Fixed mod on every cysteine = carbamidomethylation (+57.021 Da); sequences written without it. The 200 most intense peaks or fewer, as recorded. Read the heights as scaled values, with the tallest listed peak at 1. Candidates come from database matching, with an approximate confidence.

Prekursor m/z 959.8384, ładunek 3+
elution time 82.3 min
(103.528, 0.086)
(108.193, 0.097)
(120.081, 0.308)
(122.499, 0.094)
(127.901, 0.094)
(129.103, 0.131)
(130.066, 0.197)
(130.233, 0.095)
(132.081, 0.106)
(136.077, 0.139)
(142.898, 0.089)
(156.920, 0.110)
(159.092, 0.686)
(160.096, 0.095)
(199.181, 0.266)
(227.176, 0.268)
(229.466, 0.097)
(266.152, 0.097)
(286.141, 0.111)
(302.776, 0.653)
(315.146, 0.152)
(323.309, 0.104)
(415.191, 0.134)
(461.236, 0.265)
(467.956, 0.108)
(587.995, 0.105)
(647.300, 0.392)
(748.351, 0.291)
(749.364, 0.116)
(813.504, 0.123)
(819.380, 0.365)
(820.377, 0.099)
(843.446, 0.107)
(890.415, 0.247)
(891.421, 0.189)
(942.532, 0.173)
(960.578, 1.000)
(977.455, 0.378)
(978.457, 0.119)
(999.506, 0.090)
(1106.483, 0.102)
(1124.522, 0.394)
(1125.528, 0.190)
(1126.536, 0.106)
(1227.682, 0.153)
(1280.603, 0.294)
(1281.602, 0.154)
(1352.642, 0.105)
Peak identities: y4 (461.236), y6 (647.300), y7 (748.351), y8 (819.380), y9 (890.415), y10 (977.455), y11 (1124.522), y13 (1280.603), b2 (227.176), b8 (813.504), b9 (942.532), b12 (1227.682), y1-H2O (129.103), y2-NH3++ (130.066), y6-H2O++ (315.146), a2 (199.181), int(AVD) (286.141), F immonium (120.081), W immonium (159.092), W immonium 13C (160.096), y8 13C (820.377), y9 13C (891.421), y10 13C (978.457), y11 13C (1125.528), y11 13C2 (1126.536), y13 13C (1281.602)
Possible peptides:
1) LLLSSSLVEAVDIWAGVFSAATGEGQEK - fairly high, 90%
Molecular formula: C129H205N31O43
Bond coverage: 12 of 27
Observed mass: 2876.493 Da
Order taken from the database: L3-V8, A10-D12, I13-A15, G16-V17, G23-E24, G25-K28

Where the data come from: The study covers Mus musculus and Rattus norvegicus. The sample was digested using trypsin. The fragmentation method was HCD.